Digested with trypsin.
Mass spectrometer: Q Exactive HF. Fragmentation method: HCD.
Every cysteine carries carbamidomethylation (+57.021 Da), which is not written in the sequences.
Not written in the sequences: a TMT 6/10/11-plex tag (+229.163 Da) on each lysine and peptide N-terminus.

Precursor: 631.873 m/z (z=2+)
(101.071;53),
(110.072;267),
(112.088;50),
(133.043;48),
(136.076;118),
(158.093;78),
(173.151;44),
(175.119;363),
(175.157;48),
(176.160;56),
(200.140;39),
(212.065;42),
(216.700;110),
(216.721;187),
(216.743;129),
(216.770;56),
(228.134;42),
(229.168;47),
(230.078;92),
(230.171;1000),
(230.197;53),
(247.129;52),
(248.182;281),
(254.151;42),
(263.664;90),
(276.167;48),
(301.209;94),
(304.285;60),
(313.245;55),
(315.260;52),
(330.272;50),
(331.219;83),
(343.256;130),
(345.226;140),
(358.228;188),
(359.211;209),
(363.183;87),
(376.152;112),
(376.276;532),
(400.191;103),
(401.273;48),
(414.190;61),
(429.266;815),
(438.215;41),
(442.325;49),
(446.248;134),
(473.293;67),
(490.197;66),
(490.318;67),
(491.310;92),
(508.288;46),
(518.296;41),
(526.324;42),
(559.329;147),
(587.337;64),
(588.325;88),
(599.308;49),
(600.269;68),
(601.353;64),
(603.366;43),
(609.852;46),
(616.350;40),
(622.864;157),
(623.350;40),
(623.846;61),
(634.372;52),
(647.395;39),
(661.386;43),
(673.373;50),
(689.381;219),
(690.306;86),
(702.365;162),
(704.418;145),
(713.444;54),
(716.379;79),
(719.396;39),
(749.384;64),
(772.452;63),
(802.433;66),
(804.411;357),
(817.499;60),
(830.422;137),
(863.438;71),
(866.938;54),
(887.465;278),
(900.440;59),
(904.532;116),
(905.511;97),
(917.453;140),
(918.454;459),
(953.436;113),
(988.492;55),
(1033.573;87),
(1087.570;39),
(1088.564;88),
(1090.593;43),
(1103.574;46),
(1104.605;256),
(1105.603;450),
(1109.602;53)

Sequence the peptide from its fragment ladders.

The 2+ precursor ion, m/z 631.873, has neutral mass 1261.731 Da.

With water plus a proton (19.018) as the starting point, the y ladder from the C-terminus reads:
y1 376.276: +357.258 = K(+229.16)
y2 491.310: +115.034 = D
y ion 647.395: +156.085 = a mass that would fit R, or G + V
y ion 704.418: +57.023 = G
y ion 817.499: +113.081 = L/I
y ion 904.532: +87.033 = S
Mass difference, last y ion to MH+: 358.21 = E with the terminal +229.16

b series read N-terminus first; origin at a proton (1.007):
b1 359.211: +358.204 = E with the terminal +229.16
b2 446.248: +87.037 = S
b3 559.329: +113.081 = L/I
b4 616.350: +57.021 = G
b5 673.373: +57.023 = G
b6 772.452: +99.079 = V
b7 887.465: +115.013 = D
What remains between the final b ion and the whole peptide (MH+, less water)? 357.26 = K(+229.16)

Peptide match ESLGGVDK; calc. mass 1261.728 Da. These steps cannot tell L from I.

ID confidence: confident, 99%
Fragment ions: 230.171 = tag ion; 376.276 = y1; 887.465 = b7; 359.211 = b1; 622.864 = p-H2O²⁺; 559.329 = b3; 704.418 = y5; 446.248 = b2; 904.532 = y7; 491.310 = y2; 331.219 = a1; 473.293 = y2-H2O; 772.452 = b6; 623.846 = p-NH3²⁺+i; 817.499 = y6; 673.373 = b5; 623.350 = p-NH3²⁺; 616.350 = b4; 647.395 = y4